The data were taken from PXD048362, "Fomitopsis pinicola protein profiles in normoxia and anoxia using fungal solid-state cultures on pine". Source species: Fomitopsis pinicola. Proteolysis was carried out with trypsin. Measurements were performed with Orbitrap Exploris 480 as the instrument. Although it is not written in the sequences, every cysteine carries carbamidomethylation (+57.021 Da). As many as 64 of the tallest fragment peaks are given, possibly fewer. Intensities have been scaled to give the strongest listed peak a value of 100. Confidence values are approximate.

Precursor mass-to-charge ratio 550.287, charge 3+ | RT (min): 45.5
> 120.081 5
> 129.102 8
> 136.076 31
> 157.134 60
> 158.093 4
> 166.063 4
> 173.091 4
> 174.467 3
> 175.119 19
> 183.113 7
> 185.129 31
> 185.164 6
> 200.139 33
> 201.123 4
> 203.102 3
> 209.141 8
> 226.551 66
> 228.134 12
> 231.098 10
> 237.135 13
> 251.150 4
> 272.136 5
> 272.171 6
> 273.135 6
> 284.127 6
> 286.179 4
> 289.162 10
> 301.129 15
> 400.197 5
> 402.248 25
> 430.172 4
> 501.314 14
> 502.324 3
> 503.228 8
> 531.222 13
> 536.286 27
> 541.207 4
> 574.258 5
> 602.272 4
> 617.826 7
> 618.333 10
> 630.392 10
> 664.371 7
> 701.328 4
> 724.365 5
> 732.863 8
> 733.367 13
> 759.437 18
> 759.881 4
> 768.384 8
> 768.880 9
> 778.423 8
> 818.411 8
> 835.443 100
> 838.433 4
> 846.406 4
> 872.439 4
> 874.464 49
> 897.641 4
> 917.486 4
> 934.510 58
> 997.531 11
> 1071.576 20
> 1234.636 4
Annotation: 175.119: y1, 289.162: y2, 402.248: y3, 501.314: y4, 664.371: y5, 778.423: y6, 835.443: y7, 934.510: y8, 1071.576: y9, 536.286: y9 2+, 1234.636: y10, 617.826: y10 2+, 732.863: y12 2+, 768.384: y13 2+, 185.129: b2, 286.179: b3, 158.093: y1-NH3, 272.136: y2-NH3, 818.411: y7-NH3, 917.486: y8-NH3, 759.881: y13-NH3 2+, 157.134: a2, 173.091: internal AT, 200.139: internal IN-CO, 203.102: internal TE-CO, 209.141: internal HV-CO, 228.134: internal IN, 231.098: internal TE, 237.135: internal HV, 273.135: internal YH-CO, 301.129: internal YH, 400.197: internal YHV, 430.172: internal EYH, 531.222: internal TEYH, 136.076: immonium Y, 618.333: y10 2+ iso1, 733.367: y12 2+ iso1, 768.880: y13 2+ iso1
Proposed sequence: LATEYHVGNYVINR
Assignment confidence: 99%
Modified residues: none
Calculated mass: 1647.8369 Da
Intensity explained: 71%
Cleavages seen: 13 of 13
Protein match: phosphatidylserine decarboxylase (FOMPIDRAFT_140862, S8F1Y4)
Precursor neutral mass: 1647.839 Da
Stretches of unproven order: none